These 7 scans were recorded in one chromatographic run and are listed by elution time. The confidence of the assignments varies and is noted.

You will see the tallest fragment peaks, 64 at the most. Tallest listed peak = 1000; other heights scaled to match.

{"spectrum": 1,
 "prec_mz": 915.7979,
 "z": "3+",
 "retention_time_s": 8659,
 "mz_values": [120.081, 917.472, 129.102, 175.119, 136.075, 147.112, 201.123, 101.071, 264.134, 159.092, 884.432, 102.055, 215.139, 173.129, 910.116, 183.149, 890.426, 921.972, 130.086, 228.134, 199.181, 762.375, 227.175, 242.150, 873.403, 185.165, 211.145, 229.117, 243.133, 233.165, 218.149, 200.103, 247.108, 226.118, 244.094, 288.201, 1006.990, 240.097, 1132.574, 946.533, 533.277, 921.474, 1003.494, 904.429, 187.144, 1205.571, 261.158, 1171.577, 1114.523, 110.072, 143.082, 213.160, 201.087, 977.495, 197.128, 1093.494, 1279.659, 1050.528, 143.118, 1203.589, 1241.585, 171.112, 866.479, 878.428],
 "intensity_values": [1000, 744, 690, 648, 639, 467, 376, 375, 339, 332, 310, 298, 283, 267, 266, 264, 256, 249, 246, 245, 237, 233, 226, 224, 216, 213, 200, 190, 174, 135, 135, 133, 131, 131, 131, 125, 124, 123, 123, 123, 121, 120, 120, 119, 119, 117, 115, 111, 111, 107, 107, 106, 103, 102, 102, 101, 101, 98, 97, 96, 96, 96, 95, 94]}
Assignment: VSTDQAAAEQLSLVQAELQTQWEAK at M+1 [fairly confident, 90%]
Theoretical neutral mass: 2743.3665 Da; Explained intensity: 29%
Fragment assignments: y(1) (147.11), y(2) (218.15), y(4) (533.28), y(6) (762.38), y(7) (890.43), y(9) (1132.57), y(10) (1203.59), y(23)^2 (1279.66), b(9) (873.40), b(11) (1114.52), y(1)-H2O (129.10), y(1)-NH3 (130.09), y(2)-NH3 (201.12), imm Q (101.07), imm E (102.06), imm W (159.09)

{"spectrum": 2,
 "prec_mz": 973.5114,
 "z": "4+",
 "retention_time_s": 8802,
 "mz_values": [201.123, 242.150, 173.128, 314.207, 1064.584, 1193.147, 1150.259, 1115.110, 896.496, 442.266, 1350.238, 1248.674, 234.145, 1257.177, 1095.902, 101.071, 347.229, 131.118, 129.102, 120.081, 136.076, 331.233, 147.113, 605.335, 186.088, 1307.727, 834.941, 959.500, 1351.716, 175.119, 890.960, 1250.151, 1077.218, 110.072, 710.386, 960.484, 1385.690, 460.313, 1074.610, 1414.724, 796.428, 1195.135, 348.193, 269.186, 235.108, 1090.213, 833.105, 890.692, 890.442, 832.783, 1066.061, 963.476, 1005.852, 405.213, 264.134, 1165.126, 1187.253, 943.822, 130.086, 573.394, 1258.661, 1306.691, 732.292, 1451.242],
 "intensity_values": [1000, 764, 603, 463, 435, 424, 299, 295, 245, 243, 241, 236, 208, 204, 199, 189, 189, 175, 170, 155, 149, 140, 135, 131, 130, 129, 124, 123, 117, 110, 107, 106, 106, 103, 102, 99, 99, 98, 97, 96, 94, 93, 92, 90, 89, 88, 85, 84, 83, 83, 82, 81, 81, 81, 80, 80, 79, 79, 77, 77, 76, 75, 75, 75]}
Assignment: SLLQYGGSANAESVQGVTPLHLAAQEGHAEMVALLLSK at M+1 [fairly confident, 90%]
Theoretical neutral mass: 3889.0044 Da; Explained intensity: 68%
Fragment assignments: y(1) (147.11), y(2) (234.15), y(3) (347.23), y(4) (460.31), y(5) (573.39), y(10) (1074.61), y(18)^2 (959.50), y(20)^2 (1064.58), y(21)^2 (1115.11), y(23)^2 (1193.15), y(24)^2 (1257.18), y(25)^2 (1306.69), y(26)^2 (1350.24), y(33)^3 (1095.90), y(34)^3 (1150.26), b(2) (201.12), b(3) (314.21), b(4) (442.27), b(5) (605.34), y(1)-H2O (129.10), y(1)-NH3 (130.09), y(24)-NH3^2 (1248.67), a(2) (173.13), AN internal (186.09), LQ internal (242.15), LQY internal (405.21), imm Q (101.07), imm H (110.07), imm Y (136.08)

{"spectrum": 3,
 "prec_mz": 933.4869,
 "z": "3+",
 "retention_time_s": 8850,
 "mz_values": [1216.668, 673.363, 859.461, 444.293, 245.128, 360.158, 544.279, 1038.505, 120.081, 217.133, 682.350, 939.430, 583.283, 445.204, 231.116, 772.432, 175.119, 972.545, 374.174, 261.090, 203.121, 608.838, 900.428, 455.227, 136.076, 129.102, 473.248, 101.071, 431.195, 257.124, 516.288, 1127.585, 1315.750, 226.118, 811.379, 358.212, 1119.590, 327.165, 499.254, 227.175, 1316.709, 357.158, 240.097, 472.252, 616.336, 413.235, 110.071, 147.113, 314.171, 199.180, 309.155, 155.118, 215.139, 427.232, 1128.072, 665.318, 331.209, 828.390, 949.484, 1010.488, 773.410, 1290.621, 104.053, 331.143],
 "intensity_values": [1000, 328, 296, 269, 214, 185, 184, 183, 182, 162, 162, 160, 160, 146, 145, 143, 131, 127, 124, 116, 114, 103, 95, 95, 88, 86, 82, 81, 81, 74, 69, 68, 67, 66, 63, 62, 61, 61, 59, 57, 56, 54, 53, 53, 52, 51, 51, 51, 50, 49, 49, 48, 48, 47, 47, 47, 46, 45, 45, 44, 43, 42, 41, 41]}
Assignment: VMELAPAGMPTQQQVPFLSVGGDIGVR at M+1 [fairly confident, 90%]
Theoretical neutral mass: 2796.4303 Da; Explained intensity: 73%
Fragment assignments: y(1) (175.12), y(3) (331.21), y(4) (444.29), y(6) (616.34), y(7) (673.36), y(8) (772.43), y(9) (859.46), y(10) (972.55), y(12) (1216.67), y(12)^2 (608.84), y(22)^2 (1127.59), b(2) (231.12), b(3) (360.16), b(5) (544.28), b(9) (900.43), a(2) (203.12), a(5) (516.29), PF-CO internal (217.13), PAG internal (226.12), PF internal (245.13), QQ internal (257.12), ME internal (261.09), PTQ-H2O internal (309.16), ELA internal (314.17), PTQ internal (327.17), PAGM internal (357.16), PFL internal (358.21), MEL internal (374.17), PTQQ internal (455.23), QVPF internal (472.25), PTQQQ internal (583.28), PTQQQV internal (682.35), imm Q (101.07), imm M (104.05), imm F (120.08)

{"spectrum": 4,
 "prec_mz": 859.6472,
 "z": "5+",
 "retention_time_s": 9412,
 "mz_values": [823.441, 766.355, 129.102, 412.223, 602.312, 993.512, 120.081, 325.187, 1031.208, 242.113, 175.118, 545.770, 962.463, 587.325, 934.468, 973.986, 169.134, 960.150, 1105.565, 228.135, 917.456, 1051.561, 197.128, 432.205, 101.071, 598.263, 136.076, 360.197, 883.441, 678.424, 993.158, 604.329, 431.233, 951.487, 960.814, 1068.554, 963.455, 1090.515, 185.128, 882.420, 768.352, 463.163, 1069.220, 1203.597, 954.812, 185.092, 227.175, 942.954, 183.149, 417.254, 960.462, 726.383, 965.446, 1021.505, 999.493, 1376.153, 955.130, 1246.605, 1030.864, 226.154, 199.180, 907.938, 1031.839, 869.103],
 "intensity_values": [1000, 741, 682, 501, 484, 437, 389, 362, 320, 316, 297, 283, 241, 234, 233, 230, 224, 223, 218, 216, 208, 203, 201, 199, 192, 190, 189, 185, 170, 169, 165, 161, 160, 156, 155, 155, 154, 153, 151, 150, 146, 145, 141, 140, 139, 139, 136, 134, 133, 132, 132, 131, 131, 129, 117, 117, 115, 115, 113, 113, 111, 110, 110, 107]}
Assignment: KPC(cam)PDPAPVQLIVQFLEQASKPSVNEQNQVQPPPDNKR at M+1 [tentative, 55%]; or KPC(cam)PDPAPVQLIVQ(deam)FLEQASKPSVNEQNQVQPPPDNKR [doubtful, 15%]; or KPC(cam)PDPAPVQLIVQFLEQ(deam)ASKPSVNEQNQVQPPPDNKR [doubtful, 15%]
Fragment assignments for the first candidate: y(1) (175.12), y(3) (417.25), y(6) (726.38), y(7) (823.44), y(7)^2 (412.22), y(8) (951.49), y(17)^2 (973.99), y(24)^3 (917.46), y(25)^3 (960.15), y(26)^3 (993.16), y(27)^3 (1030.86), y(28)^3 (1068.55), b(2) (226.15), b(5) (598.26), b(7) (766.36), b(8)^2 (432.21), b(9) (962.46), b(10) (1090.52), b(10)^2 (545.77), b(11) (1203.60), b(11)^2 (602.31), y(8)-NH3 (934.47), PV-CO internal (169.13), PS internal (185.09), PV internal (197.13), LI-CO internal (199.18), LI internal (227.18), VQ internal (228.14), PVQ internal (325.19), imm Q (101.07), imm F (120.08), y(27)^3 M+1 (1031.21)

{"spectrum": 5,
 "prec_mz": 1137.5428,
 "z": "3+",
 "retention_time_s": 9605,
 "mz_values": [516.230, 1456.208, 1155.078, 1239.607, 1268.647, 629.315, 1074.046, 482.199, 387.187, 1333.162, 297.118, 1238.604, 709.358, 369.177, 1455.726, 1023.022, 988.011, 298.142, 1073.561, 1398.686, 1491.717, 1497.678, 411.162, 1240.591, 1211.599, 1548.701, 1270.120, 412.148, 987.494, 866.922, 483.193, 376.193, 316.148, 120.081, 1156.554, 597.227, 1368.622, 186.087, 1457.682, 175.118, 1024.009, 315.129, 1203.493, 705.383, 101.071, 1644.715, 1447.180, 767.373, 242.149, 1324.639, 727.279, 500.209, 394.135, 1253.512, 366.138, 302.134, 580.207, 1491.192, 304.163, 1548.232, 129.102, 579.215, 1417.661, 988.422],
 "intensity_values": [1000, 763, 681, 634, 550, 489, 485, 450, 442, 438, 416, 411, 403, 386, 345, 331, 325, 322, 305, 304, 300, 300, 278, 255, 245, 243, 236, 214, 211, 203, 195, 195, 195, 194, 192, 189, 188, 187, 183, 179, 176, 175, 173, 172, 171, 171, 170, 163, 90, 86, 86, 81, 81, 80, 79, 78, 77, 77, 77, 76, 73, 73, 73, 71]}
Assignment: EGQNANMENLYTALQSIDRGEIVNMLEGSGR at M+1 [leaning, 75%]; or EGQNAN(deam)MENLYTALQSIDRGEIVNMLEGSGR [doubtful, 15%]
Fragment assignments for the first candidate: y(1) (175.12), y(4) (376.19), y(13)^2 (709.36), y(16)^2 (866.92), y(18)^2 (987.49), y(19)^2 (1023.02), y(20)^2 (1073.56), y(21)^2 (1155.08), y(22)^2 (1211.60), y(23)^2 (1268.65), y(24)^2 (1333.16), y(25)^2 (1398.69), y(26)^2 (1455.73), y(28)^2 (1548.23), b(3) (315.13), b(5) (500.21), y(24)-NH3^2 (1324.64), y(26)-NH3^2 (1447.18), b(3)-H2O (297.12), b(4)-H2O (411.16), b(4)-NH3 (412.15), b(5)-H2O (482.20), b(5)-NH3 (483.19), b(6)-NH3 (597.23), b(7)-H2O (727.28), GQ internal (186.09), LQ internal (242.15), SID internal (316.15), LEGS internal (387.19), imm Q (101.07)

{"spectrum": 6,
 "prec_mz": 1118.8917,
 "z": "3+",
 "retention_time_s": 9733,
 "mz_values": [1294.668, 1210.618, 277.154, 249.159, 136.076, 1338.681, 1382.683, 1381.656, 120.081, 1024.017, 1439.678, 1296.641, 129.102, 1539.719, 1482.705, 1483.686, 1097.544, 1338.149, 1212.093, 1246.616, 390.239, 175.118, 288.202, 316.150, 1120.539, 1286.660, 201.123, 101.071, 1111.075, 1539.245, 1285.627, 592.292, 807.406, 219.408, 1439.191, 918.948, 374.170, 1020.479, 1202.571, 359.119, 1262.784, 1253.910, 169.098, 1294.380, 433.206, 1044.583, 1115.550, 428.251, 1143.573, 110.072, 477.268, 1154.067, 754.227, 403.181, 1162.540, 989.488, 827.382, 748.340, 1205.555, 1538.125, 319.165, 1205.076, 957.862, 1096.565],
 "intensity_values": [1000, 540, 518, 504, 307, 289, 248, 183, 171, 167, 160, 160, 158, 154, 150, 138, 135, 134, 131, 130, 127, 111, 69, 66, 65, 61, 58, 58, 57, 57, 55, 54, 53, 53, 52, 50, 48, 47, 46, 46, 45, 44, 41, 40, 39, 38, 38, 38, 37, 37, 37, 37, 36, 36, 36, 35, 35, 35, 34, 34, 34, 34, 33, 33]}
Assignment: YILSDSSPAPEFPLAYLTSENRDIWAELR at M+1 [fairly confident, 90%]
Theoretical neutral mass: 3352.6616 Da; Explained intensity: 60%
Fragment assignments: y(1) (175.12), y(2) (288.20), y(15)^2 (918.95), y(17)^2 (1024.02), y(18)^2 (1097.54), y(20)^2 (1210.62), y(22)^2 (1294.67), y(23)^2 (1338.15), y(25)^2 (1439.19), y(26)^2 (1482.71), y(27)^2 (1539.25), b(2) (277.15), b(3) (390.24), b(4) (477.27), b(5) (592.29), y(22)-H2O^2 (1285.63), b(7)-H2O (748.34), a(2) (249.16), PA internal (169.10), LS internal (201.12), LSD internal (316.15), PEF internal (374.17), LSDS internal (403.18), imm F (120.08), imm Y (136.08)

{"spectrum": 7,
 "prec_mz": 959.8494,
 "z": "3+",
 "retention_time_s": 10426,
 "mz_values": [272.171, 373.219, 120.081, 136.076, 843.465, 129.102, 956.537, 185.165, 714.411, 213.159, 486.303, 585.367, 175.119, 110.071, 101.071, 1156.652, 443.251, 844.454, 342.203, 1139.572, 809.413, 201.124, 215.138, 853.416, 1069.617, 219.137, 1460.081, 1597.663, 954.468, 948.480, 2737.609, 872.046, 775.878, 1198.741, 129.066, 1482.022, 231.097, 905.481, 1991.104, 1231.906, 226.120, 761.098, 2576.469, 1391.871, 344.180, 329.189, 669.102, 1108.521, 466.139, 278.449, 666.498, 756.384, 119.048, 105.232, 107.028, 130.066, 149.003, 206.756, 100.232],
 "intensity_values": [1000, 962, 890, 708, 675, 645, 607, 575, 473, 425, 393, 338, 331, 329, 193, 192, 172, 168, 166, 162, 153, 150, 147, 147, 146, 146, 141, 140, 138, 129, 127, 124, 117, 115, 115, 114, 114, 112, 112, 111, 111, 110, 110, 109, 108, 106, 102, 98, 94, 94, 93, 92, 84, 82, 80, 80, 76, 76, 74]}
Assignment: VLETPQEIHTVSSEAVSLLEEVITPR at M+1 [fairly confident, 90%]
Theoretical neutral mass: 2875.5179 Da; Explained intensity: 56%
Fragment assignments: y(1) (175.12), y(2) (272.17), y(3) (373.22), y(4) (486.30), y(5) (585.37), y(6) (714.41), y(7) (843.47), y(8) (956.54), y(9) (1069.62), y(10) (1156.65), b(2) (213.16), b(3) (342.20), b(4) (443.25), b(14)^2 (775.88), a(2) (185.17), TV internal (201.12), IT internal (215.14), PQ internal (226.12), ET internal (231.10), LET internal (344.18), imm Q (101.07), imm H (110.07)

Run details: Organism: Homo sapiens. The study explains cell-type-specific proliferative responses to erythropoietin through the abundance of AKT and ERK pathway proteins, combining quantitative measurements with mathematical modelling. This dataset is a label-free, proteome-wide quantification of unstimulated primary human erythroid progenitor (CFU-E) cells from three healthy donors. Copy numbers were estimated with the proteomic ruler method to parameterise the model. Digestion: trypsin. Precursor fragmentation: HCD.